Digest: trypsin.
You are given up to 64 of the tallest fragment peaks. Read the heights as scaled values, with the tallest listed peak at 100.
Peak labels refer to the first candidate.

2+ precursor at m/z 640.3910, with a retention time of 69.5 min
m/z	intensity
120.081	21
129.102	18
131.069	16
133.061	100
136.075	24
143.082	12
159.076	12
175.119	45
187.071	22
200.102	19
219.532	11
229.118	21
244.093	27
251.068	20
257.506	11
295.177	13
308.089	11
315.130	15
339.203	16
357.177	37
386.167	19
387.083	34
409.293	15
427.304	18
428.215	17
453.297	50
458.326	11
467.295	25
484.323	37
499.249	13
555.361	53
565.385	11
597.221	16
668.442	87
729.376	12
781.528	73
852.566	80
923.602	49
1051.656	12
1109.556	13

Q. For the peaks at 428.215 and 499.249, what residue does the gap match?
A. They sit 71.034 apart, and that matches alanine (A) (residue mass 71.037).

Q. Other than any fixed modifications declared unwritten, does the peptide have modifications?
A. No.

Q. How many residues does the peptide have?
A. The peptide has 12 residues.

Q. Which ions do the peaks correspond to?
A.
y1 +R	175.12
y4 +PVL	484.32
y5 +A	555.36
y6 +I	668.44
y7 +I	781.53
y8 +A	852.57
y9 +A	923.60
y10 +Q	1051.66
b2 +LD	229.12
b3 +Q	357.18
b4 +A	428.22
b5 +A	499.25
y4-NH3	467.30
internal-AA	143.08
internal-QA	200.10
internal-DQ	244.09
internal-DQA	315.13
internal-DQAA	386.17

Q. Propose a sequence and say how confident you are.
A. LDQAAIIAPVLR
How sure: 0.99
Runners-up: nothing close

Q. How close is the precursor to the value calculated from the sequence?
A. The expected m/z is 640.3903, making the error +1.2 ppm.

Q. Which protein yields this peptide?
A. Short chain dehydrogenase (GCM10007049_30450, A0A918Q5M2, Echinicola pacifica), residues 257 to 268.

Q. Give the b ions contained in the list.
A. b2, b3, b4 and b5.

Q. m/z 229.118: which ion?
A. Ion: b2. m/z: 229.118. Corresponds to the first 2 residues (LD), charge 1+.